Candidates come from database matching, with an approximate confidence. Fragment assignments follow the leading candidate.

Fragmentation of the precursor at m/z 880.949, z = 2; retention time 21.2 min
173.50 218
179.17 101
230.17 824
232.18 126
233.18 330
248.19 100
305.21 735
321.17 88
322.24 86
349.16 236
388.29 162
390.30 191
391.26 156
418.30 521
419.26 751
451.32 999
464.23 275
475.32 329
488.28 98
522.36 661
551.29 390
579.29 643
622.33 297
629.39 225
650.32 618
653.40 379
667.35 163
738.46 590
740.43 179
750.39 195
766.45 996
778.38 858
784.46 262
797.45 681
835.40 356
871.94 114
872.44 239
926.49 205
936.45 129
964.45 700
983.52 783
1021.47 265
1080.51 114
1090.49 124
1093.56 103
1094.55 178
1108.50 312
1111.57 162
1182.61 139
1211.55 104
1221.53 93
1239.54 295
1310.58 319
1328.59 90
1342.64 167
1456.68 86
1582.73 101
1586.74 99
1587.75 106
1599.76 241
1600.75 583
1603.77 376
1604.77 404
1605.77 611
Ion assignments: 451.32 y1, 778.38 b4, 983.52 y7, 419.26 b1, 305.21 whole tag, 964.45 b6, 797.45 y5, 522.36 y2, 579.29 b2, 650.32 b3, 551.29 a2, 653.40 y3, 835.40 b5, 1310.58 b10, 1108.50 b8, 622.33 a3, 1239.54 b9, 1021.47 b7, 872.44 parent-17^2+, 926.49 y6, 750.39 a4, 740.43 y4, 1094.55 y8-17, 1342.64 y10, 1111.57 y8, 391.26 a1, 1182.61 y9, 936.45 a6, 1090.49 b8-18, 871.94 parent-18^2+, 1080.51 a8, 1211.55 a9, 1093.56 y8-18, 1221.53 b9-18
Best hit: (tmtpro)-NC(cam)AQGEGSMAK(tmtpro)
How sure: 99%
PTMs: a TMTpro tag on the N-terminus, carbamidomethylation on C2 and a TMTpro tag on K11 | Theoretical neutral mass: 1759.8842 Da | Share of listed intensity explained: 59% | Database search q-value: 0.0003 | Organism: Rattus norvegicus | Neutral mass: 1759.883 Da | Residues the ladder does not order: none

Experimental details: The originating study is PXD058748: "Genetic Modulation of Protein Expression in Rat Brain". The sample material stems from Rattus norvegicus. Sample conditions: material: whole brain. Digestion was done with trypsin. Data were collected with HCD fragmentation on Orbitrap Fusion.